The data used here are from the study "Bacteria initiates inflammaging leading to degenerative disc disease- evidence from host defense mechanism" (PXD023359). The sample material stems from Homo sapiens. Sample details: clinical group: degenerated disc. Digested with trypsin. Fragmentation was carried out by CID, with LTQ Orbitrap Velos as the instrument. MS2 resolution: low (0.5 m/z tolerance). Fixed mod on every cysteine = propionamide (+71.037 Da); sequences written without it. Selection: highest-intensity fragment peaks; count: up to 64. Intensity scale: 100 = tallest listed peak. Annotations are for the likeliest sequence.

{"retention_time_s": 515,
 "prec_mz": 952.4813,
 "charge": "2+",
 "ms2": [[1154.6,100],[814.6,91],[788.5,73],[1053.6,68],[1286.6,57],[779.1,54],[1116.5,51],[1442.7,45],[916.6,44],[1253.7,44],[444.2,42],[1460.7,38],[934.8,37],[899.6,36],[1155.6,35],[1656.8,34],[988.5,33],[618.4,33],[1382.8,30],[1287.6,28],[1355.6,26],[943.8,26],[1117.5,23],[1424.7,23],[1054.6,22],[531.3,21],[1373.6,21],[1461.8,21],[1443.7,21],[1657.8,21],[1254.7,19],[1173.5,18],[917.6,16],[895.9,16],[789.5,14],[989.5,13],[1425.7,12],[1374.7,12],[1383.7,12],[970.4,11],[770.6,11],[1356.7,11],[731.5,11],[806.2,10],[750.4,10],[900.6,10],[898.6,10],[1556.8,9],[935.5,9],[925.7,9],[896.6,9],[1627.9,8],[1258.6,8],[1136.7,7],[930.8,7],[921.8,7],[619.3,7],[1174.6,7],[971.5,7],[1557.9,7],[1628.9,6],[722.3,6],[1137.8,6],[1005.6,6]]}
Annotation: no ion series assigned
Suggested sequence: none found
Observed mass: 1902.948 Da